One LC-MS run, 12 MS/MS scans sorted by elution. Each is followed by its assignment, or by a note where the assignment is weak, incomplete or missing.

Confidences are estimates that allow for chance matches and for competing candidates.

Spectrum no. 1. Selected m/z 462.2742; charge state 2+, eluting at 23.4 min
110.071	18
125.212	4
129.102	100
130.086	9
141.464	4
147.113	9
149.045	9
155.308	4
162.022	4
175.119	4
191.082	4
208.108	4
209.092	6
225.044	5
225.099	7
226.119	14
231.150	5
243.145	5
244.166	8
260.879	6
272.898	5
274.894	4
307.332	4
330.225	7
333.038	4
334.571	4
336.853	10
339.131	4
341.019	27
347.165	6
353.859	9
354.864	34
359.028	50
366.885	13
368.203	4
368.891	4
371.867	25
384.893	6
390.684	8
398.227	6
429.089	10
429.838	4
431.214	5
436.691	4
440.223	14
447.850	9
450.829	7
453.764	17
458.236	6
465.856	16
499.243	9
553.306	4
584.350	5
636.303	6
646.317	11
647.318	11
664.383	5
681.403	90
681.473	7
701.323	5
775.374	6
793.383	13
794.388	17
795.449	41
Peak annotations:
y1-H2O 129.102
y1-NH3 130.086
y1 147.113
b2-NH3 226.119
b2 243.145
y2 244.166
internal-NPR 368.203
y7++ 398.227
parent-NH3++ 453.764
y5 584.350
y6-NH3 664.383
y6 681.403
y7 795.449
Suggested sequence: KNPRPSPK
Conf.: fair
Next best: n/a

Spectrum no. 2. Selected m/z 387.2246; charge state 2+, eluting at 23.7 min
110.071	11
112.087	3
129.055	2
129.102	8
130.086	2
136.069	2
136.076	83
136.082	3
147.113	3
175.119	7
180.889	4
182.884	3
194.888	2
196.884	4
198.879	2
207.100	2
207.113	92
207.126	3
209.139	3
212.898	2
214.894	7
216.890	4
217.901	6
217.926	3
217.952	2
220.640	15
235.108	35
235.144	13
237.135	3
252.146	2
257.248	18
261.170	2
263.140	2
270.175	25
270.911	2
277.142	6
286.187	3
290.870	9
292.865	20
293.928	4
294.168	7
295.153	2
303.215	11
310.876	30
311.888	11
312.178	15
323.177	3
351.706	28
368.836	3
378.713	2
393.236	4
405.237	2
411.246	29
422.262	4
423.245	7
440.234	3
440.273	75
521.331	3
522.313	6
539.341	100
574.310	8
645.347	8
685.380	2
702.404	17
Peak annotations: no ion series assigned
Suggested sequence: none found

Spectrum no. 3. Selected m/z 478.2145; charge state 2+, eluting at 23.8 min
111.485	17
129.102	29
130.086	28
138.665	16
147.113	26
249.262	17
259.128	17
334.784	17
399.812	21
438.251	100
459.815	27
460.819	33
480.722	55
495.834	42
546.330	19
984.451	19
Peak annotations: no ion series assigned
Suggested sequence: not identified

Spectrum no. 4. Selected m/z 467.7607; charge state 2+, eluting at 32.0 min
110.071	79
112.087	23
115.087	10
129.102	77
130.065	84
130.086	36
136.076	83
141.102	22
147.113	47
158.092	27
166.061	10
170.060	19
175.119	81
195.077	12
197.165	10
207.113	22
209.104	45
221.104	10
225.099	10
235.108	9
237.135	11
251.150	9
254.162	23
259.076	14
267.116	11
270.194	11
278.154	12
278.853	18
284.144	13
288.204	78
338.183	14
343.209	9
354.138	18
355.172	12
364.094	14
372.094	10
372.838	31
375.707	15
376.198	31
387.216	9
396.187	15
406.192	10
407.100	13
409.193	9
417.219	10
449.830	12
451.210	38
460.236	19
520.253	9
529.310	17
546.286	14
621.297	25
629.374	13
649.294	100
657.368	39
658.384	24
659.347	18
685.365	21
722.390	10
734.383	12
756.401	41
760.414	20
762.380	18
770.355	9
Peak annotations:
immonium R-NH3 112.087
y1-H2O 129.102
y1-NH3 130.086
y1 147.113
y2 278.154
b5 529.310
a6 629.374
b6 657.368
y6-H2O 659.347
y7-H2O 760.414
Suggested sequence: RTLGTQMK
Conf.: tentative
Next best: n/a

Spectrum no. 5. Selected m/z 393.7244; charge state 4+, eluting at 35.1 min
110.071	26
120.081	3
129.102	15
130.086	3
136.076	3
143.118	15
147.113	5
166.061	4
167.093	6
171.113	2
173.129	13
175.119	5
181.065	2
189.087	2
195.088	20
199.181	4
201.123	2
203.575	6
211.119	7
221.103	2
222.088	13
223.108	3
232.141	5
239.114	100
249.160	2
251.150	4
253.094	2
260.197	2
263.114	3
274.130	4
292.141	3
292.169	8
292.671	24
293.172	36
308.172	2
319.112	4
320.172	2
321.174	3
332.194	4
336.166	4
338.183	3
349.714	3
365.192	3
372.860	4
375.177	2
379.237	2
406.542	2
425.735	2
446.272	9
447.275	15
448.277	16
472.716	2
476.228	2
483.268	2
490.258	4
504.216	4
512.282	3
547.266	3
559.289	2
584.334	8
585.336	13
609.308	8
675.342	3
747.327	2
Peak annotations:
immonium H 110.071
y1 175.119
y2 232.141
y9+++ 372.860
y10+++ 406.542
y7++ 425.735
y8++ 490.258
y10++ 609.308
Suggested sequence: KLITHEHIRPDGR
Conf.: fair
Next best: n/a

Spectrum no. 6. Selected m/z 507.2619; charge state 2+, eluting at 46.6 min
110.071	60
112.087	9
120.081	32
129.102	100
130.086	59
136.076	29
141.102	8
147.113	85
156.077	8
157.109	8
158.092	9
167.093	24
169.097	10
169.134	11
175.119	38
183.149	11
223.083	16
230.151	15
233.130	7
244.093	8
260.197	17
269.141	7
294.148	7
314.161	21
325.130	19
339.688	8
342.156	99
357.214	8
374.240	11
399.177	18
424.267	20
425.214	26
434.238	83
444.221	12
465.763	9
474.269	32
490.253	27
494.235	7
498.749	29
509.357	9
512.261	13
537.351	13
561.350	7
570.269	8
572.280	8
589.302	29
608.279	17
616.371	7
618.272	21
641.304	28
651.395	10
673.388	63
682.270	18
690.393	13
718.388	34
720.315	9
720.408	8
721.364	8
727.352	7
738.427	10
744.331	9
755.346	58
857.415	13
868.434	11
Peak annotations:
immonium R-NH3 112.087
immonium F 120.081
immonium Y 136.076
y1-H2O 157.109
y1-NH3 158.092
y1 175.119
y3 425.214
parent-NH3++ 498.749
b5-NH3 572.280
y6 744.331
y7 857.415
Suggested sequence: RLGFDYSR
Conf.: fair
Next best: n/a

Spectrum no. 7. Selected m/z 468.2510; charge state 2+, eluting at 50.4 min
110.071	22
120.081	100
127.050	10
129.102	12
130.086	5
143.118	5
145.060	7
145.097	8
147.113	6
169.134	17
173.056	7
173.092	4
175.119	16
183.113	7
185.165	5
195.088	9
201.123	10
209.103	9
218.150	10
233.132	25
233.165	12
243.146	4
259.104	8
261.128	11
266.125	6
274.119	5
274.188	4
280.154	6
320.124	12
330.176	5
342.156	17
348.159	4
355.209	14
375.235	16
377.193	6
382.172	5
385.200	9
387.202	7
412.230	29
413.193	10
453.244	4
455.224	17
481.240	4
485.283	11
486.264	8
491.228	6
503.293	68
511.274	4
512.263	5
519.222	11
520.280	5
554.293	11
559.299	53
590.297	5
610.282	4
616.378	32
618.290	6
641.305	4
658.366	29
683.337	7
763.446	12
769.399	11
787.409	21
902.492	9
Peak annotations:
immonium F 120.081
a2 145.060
b2 173.056
y1 175.119
y4-H2O++ 243.146
y2 274.188
b3 320.124
y3 375.235
y4-H2O 485.283
y4-NH3 486.264
y4 503.293
y5 616.378
y6 763.446
Suggested sequence: GDFIQTVR
Conf.: good
Next best: n/a
Mods: none
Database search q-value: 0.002
Further peaks fit a co-eluting peptide: M(ox)LSGGGVEVFGHAK, charge 3, m/z 468.90; its peaks: y1 147.113, y2 218.150, b2 261.128, b3 348.159, y3 355.209, y4 412.230, b6 519.222, y5 559.299, b7 618.290, y6 658.366, y7 787.409

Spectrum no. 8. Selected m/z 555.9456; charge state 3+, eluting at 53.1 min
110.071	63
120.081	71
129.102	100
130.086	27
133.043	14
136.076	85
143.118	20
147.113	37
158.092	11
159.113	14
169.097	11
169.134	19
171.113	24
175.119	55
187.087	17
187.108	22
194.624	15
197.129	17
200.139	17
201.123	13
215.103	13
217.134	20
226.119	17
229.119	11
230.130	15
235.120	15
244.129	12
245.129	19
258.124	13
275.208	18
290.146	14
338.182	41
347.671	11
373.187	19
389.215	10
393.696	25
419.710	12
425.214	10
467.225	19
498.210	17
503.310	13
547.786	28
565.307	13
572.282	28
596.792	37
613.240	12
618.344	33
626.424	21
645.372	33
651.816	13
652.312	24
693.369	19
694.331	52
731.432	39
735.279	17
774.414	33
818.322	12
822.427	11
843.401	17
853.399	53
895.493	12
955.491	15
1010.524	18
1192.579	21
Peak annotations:
y1-H2O 129.102
y1-NH3 130.086
immonium Y 136.076
y1 147.113
a2 171.113
y3-NH3++ 187.108
y2 275.208
y4 503.310
y5 618.344
y6 731.432
b6 735.279
b7-H2O 818.322
Suggested sequence: TPYEEDTVIDLDKK
Conf.: good
Next best: n/a
Mods: none
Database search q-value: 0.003

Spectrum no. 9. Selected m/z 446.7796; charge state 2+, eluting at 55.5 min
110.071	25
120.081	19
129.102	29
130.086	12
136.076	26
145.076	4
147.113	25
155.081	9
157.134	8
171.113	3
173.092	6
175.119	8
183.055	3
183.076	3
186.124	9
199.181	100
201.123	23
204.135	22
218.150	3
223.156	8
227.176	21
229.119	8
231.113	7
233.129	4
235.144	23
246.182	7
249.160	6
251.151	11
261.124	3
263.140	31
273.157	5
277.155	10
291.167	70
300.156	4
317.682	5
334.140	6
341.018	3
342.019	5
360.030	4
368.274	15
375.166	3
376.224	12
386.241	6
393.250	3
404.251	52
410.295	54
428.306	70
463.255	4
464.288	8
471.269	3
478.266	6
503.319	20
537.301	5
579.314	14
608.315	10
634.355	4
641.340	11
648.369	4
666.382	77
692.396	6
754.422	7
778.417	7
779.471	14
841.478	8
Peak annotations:
y1-H2O 129.102
y1-NH3 130.086
immonium Y 136.076
y1 147.113
y2-H2O 186.124
a2 199.181
internal-LS 201.123
y2 204.135
b2 227.176
internal-YV-CO 235.144
internal-IY-CO 249.160
internal-YV 263.140
y3-H2O 273.157
internal-IY 277.155
y3 291.167
internal-IYV 376.224
y4-H2O 386.241
y4 404.251
internal-YVLS 463.255
y5 503.319
y6-H2O 648.369
y6 666.382
y7 779.471
Suggested sequence: IIYVLSGK
Conf.: tentative
Next best: LIYVLSGK (tentative)
The sequence fits with Ile and with Leu.

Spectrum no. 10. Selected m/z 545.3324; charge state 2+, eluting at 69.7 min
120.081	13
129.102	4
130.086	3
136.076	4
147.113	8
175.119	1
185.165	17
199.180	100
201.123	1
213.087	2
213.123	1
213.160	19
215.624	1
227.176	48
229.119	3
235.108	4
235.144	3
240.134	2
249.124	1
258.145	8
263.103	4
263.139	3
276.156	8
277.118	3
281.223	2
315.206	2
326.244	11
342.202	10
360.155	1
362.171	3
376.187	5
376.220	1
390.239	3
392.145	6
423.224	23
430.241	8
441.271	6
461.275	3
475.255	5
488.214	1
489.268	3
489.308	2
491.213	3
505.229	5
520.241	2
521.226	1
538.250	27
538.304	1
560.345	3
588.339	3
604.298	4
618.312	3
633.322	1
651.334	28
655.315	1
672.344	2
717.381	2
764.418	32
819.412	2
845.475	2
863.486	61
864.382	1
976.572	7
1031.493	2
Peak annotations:
immonium F 120.081
y1-H2O 129.102
y1-NH3 130.086
y1 147.113
internal-IV-CO 185.165
a2 199.180
internal-ID-CO 201.123
internal-IV 213.160
b2 227.176
internal-ID 229.119
internal-DF-CO 235.108
internal-FE-CO 249.124
y2-H2O 258.145
internal-DF 263.103
y2 276.156
internal-FE 277.118
b3 326.244
internal-LID 342.202
internal-IDF 376.187
internal-DFE 392.145
y3 423.224
internal-VLID 441.271
internal-LIDF 489.268
internal-IDFE 505.229
y4-H2O 520.241
y4-NH3 521.226
y4 538.250
y5-H2O 633.322
y5 651.334
y6 764.418
y7-H2O 845.475
y7 863.486
y8 976.572
Suggested sequence: IIVLIDFEK
Conf.: firm
Next best: n/a
Mods: none
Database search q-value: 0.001
Further peaks fit a co-eluting peptide: LIYVIPDFQNPTGR, charge 3, m/z 544.96; its peaks: y1 175.119, b3 390.239, y4 430.241, b4 489.308, y6 672.344, y7 819.412, y9 1031.493

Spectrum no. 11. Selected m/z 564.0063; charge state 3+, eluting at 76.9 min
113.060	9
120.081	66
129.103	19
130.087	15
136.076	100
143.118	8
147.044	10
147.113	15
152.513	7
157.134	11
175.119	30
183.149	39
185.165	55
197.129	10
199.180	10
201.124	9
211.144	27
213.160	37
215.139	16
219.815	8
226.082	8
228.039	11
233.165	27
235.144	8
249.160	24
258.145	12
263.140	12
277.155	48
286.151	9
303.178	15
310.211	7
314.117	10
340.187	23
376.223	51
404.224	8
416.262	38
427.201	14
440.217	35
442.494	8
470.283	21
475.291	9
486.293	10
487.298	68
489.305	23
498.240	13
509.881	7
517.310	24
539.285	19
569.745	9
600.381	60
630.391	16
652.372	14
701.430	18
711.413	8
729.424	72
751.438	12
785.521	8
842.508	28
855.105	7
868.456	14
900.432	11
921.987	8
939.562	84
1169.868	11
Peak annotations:
immonium Y 136.076
y1 175.119
internal-PL-CO 183.149
a2 185.165
internal-VP 197.129
internal-PL 211.144
b2 213.160
internal-VY-CO 235.144
internal-YL-CO 249.160
internal-VY 263.140
internal-YL 277.155
y2-NH3 286.151
y2 303.178
internal-VPL 310.211
internal-PLE 340.187
b3 376.223
y3 416.262
internal-YLY 440.217
y8++ 470.283
y4 487.298
b4 489.305
internal-VYLY 539.285
y5 600.381
b5 652.372
y6-H2O 711.413
y6 729.424
b6 751.438
y7 842.508
y8 939.562
Suggested sequence: LVYLYVPLEIALQR
Conf.: good
Next best: n/a
Mods: none
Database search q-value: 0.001

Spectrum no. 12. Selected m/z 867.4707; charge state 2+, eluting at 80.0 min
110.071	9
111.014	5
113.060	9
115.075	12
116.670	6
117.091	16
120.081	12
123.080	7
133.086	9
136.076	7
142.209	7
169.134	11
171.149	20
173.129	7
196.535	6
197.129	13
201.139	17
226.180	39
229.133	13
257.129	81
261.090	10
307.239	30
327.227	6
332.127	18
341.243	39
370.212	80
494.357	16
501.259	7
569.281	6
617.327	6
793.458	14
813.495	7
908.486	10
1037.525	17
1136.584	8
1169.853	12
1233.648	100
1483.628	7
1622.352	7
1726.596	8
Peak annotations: no ion series assigned
Suggested sequence: no peptide assigned

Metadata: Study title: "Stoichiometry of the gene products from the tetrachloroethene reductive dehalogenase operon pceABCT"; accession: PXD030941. The sample derives from Dehalobacter restrictus. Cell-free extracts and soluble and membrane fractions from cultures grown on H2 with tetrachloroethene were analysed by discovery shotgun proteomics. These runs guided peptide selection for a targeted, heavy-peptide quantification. Proteins were proteolysed with trypsin. Recorded with HCD fragmentation (instrument: Orbitrap Exploris 480).